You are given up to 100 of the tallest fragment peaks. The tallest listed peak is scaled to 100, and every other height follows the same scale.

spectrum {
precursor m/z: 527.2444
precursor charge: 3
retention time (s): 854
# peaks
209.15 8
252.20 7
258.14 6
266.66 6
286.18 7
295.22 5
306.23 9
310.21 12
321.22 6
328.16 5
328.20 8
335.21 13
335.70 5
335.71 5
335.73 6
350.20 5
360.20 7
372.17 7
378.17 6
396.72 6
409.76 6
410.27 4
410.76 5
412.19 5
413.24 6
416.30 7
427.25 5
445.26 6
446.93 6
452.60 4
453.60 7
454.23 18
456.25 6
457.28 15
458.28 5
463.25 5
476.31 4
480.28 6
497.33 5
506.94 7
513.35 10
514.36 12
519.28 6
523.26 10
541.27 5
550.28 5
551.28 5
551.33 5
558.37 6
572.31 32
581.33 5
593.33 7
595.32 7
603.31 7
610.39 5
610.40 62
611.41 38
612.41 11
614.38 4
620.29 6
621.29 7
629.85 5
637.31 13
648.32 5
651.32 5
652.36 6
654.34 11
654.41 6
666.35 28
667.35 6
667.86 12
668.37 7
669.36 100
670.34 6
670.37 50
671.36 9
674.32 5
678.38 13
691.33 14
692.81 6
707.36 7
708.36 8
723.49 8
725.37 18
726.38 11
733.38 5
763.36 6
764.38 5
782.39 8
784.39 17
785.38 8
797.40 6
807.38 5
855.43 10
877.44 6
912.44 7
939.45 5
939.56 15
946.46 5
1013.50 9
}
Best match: NMAHLSAADPDFYK, probability 99%
PTMs: none | Elemental formula: C70H102N18O22S | Theoretical neutral mass: 1578.7137 Da | Precursor error: -1.5 ppm | Matched intensity: 33% | Bonds covered: 11 of 13 | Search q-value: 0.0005 | Protein match: Pleiotropic ABC efflux transporter of multiple drugs (PDR5, P33302) | Observed mass: 1578.711 Da
Peak assignments: 669.36: y5; 572.31: y4; 454.23: b4; 725.37: b7; 784.39: y6; 457.28: y3; 335.21: y5 2+; 637.31: b6-NH3; 310.21: y2; 667.86: y12 2+; 726.38: b7 isotope; 654.34: b6; 855.43: y7; 1013.50: y9; 785.38: y6 isotope; 670.34: y5 isotope; 733.38: y13 2+; 651.32: y5-H2O; 458.28: y3 isotope; 550.28: b5-NH3

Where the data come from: The sample originates from Saccharomyces cerevisiae. Recorded for this sample: strain: BY4741; material: isolated vacuoles; genotype: vps35 deletion; time: stationary phase. Proteins were proteolysed with trypsin. MS2 resolution: low (0.5 m/z tolerance).